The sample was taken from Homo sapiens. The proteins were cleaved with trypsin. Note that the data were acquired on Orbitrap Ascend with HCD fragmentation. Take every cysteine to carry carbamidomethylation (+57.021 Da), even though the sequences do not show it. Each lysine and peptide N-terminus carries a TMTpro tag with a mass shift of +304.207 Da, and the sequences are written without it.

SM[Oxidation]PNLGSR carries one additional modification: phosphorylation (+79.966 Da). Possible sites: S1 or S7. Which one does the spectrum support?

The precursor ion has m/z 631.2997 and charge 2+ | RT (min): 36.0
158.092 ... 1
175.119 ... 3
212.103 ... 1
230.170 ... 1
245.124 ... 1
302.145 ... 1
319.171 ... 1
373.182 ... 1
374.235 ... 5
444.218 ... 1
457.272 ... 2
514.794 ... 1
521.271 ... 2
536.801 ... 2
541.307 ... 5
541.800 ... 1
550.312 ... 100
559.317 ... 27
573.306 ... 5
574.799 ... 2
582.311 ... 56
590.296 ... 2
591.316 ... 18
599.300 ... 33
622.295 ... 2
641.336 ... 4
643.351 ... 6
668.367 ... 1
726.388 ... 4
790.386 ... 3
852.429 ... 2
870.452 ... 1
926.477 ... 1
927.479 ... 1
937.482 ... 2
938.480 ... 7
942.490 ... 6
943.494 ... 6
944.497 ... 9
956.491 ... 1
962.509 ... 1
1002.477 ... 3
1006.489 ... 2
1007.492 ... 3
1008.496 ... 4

S1 is the modified position, so the peptide reads S[Phospho]M[Oxidation]PNLGSR. S1, not S7, is consistent with y3 at 319.171, y6 at 643.351 and y7 at 790.386.

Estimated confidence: high
Peak identities: 582.311 (parent-H3PO4++), 599.300 (parent-CH4SO++), 643.351 (y6), 726.388 (y7-CH4SO), 175.119 (y1), 790.386 (y7), 521.271 (b2-H3PO4), 622.295 (parent-H2O++), 319.171 (y3), 245.124 (y2-NH3), 444.218 (a1), 158.092 (y1-NH3), 302.145 (y3-NH3)